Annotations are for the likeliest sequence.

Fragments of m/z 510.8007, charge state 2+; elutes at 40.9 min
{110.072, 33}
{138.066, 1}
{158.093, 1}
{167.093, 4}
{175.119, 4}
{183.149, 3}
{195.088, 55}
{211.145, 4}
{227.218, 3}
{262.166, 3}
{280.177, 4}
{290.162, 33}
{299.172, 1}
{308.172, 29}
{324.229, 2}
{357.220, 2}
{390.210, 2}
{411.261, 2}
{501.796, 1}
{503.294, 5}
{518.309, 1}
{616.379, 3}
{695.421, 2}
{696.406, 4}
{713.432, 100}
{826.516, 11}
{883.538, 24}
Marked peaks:
  175.119 y1
  390.210 y4
  503.294 y5
  616.379 y6
  713.432 y7
  357.220 y7++
  826.516 y8
  883.538 y9
  195.088 b2
  308.172 b3
  518.309 b5
  158.093 y1-NH3
  695.421 y7-H2O
  696.406 y7-NH3
  290.162 b3-H2O
  167.093 a2
  280.177 a3
  501.796 precursor-H2O++
  183.149 int. IP-CO
  211.145 int. IP
  324.229 int. IPI
  411.261 int. PIIS
  110.072 imm(H)
Rank 1: HGIPIISAGR
Probability: 99%
Molecular formula: C45H77N15O12 | Precursor mass error: -0.7 ppm | Backbone bonds with an ion: 7 of 9 | Source protein: Probable ATP-dependent RNA helicase DDX4 isoform X1 (ddx4, A0AC58GIH0) | Location: 386-395

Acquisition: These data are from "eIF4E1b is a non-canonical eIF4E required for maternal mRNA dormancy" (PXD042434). Taxonomy: Danio rerio. Anti-GFP agarose immunoprecipitation from oocyte or embryo lysates, on-bead tryptic digestion; nanoLC (PepMap C18, 120 min gradient) on Orbitrap Exploris 480 or Orbitrap Eclipse with FAIMS, data-dependent acquisition. The proteins had been digested by trypsin. Frag. method: HCD.